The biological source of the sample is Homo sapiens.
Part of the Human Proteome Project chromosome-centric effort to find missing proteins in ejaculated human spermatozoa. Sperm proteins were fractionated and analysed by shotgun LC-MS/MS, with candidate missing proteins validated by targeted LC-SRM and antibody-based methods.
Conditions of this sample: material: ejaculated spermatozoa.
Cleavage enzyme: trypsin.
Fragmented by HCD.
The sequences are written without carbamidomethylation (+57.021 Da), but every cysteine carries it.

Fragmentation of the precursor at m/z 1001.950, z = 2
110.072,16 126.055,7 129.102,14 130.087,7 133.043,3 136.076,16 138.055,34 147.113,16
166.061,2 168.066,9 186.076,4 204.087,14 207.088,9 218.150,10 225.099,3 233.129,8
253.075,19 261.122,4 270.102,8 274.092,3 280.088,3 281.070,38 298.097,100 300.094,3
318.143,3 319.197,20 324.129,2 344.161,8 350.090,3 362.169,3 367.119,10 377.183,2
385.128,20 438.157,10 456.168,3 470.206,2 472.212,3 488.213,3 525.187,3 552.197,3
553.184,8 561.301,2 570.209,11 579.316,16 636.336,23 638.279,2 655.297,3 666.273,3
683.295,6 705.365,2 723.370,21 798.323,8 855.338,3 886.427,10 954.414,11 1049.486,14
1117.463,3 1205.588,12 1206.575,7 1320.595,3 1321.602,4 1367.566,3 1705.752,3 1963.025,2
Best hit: CHSANLN(deam)GVYYSGPYTAK
Estimated confidence: high, 99%
Close rivals: n/a
Molecular formula: C88H127N23O29S
Protein's organism: Homo sapiens
Order not fixed by the main ion series: C1-H2, P14-Y15
Labelled peaks: 110.072 immonium H, 129.102 y1-18, 130.087 y1-17, 133.043 a1, 136.076 immonium Y, 147.113 y1, 207.088 internal HS-18, 218.150 y2, 225.099 internal HS, 233.129 internal PY-28, 261.122 internal PY, 270.102 a2, 280.088 b2-18, 298.097 b2, 318.143 internal GPY, 319.197 y3, 344.161 internal PYT-18, 362.169 internal PYT, 367.119 b3-18, 385.128 b3, 438.157 b4-18, 456.168 b4, 552.197 b5-18, 553.184 b5-17, 561.301 y5-18, 570.209 b5, 579.316 y5, 636.336 y6, 655.297 a6, 666.273 b6-17, 683.295 b6, 705.365 y7-18, 723.370 y7, 798.323 b7, 855.338 b8, 886.427 y8, 954.414 b9, 1049.486 y9, 1117.463 b10, 1205.588 y11, 1320.595 y12, 1321.602 y12 M+1, 1367.566 b12